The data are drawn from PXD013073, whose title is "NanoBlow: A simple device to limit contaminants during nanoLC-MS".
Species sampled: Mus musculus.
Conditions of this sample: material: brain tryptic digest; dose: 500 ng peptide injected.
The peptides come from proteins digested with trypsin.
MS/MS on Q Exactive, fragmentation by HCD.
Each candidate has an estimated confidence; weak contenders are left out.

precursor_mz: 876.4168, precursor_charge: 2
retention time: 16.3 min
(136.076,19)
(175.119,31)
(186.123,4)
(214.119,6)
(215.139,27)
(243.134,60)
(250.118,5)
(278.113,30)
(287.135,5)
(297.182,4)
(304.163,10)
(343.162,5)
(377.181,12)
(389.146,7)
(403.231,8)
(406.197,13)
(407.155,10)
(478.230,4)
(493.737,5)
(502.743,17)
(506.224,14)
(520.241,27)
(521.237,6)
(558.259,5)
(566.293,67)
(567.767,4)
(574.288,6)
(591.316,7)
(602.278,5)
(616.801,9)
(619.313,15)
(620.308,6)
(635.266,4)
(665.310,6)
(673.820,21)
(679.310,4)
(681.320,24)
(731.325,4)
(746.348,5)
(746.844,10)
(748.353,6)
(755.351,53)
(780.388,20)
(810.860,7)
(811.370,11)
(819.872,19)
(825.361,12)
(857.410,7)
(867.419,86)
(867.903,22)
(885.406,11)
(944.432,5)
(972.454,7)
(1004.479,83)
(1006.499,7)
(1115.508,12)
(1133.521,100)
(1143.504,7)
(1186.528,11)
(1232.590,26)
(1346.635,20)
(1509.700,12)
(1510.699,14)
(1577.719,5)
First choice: IEYNVEHSVDYVER
How sure: very high
Alternatives: none close
Formula: C77H114N20O27
Cleavages seen: 13 of 13
Protein match: Syntaxin-1B (Stx1b, P61264)
Protein positions: 232-245
Order taken from the database: none
Peak annotations: y1 at 175.119 | y2 at 304.163 | y3 at 403.231 | y4 at 566.293 | y5 at 681.320 | y6 at 780.388 | y7 at 867.419 | y8 at 1004.479 | y8++ at 502.743 | y9 at 1133.521 | y10 at 1232.590 | y10++ at 616.801 | y11 at 1346.635 | y11++ at 673.820 | y12 at 1509.700 | y12++ at 755.351 | y13++ at 819.872 | b2 at 243.134 | b3 at 406.197 | b4 at 520.241 | b5 at 619.313 | b6 at 748.353 | b7 at 885.406 | b10 at 1186.528 | b13 at 1577.719 | y2-NH3 at 287.135 | y8-H2O++ at 493.737 | y9-H2O at 1115.508 | y9-H2O++ at 558.259 | y11-NH3++ at 665.310 | y12-H2O++ at 746.348 | y12-NH3++ at 746.844 | y13-H2O++ at 810.860 | b5-NH3 at 602.278 | b6-NH3 at 731.325 | a2 at 215.139 | a5 at 591.316 | a7 at 857.410 | p-NH3++ at 867.903 | internal NV-CO at 186.123 | internal NV at 214.119 | internal YN-CO at 250.118 | internal YN at 278.113 | internal NVE at 343.162 | internal YNV at 377.181 | internal EYN-H2O at 389.146 | internal EYN at 407.155 | internal EYNV at 506.224 | Y immonium at 136.076 | y12 isotope at 1510.699